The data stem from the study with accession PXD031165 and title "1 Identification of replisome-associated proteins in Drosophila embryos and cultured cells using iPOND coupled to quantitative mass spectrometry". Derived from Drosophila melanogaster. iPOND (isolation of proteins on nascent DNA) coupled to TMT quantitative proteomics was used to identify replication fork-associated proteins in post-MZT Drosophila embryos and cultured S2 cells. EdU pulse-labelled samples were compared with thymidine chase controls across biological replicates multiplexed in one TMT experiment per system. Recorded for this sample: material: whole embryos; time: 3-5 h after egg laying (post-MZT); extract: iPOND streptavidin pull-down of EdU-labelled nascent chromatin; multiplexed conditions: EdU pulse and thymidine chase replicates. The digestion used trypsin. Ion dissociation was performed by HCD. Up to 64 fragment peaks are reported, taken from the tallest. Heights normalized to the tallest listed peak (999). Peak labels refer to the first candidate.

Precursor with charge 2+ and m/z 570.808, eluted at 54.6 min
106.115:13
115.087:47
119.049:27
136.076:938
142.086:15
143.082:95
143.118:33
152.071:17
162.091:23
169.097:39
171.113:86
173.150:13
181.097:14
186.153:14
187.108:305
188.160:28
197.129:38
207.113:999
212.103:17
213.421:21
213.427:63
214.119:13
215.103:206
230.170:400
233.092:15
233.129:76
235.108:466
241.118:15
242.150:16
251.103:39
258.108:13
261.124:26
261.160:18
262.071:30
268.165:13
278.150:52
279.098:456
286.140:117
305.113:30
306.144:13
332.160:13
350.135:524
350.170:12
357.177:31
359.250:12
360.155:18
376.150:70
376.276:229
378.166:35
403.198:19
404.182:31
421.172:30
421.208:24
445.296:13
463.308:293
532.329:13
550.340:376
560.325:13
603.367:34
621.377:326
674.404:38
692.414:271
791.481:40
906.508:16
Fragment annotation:
y1+ +K[TMT6plex]	376.276
y2+ +S	463.308
y3+ +S	550.340
y4+ +A	621.377
y5+ +A	692.414
y6+ +V	791.481
y7+ +D	906.508
b2+ +AY	235.108
b3+ +D	350.135
y1-NH3+	359.250
y2-H2O+	445.296
y3-H2O+	532.329
y4-H2O+	603.367
y5-H2O+	674.404
a2+	207.113
internal-AA-CO	115.087
internal-AA	143.082
internal-VA-CO	143.118
internal-VA	171.113
internal-DV-CO	187.108
internal-DV	215.103
internal-VAA	242.150
internal-YD-CO	251.103
internal-YD	279.098
internal-DVA	286.140
internal-DVAA	357.177
internal-YDV	378.166
imm(Y)	136.076
whole tag	230.170
Rank 1: AYDVAASSK[TMT6plex]
Estimated confidence: almost certain, 99%
PTMs: a TMT 6/10/11-plex tag on K9
Calculated monoisotopic mass: 1139.6025 Da
Share of listed intensity explained: 88%
Cleavages seen: 7 of 8
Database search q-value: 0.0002
Protein match: DNA topoisomerase 2 (Top2, P15348)
Residues: 224-232
Measured neutral mass: 1139.601 Da
Order not fixed by the main ion series: A1-Y2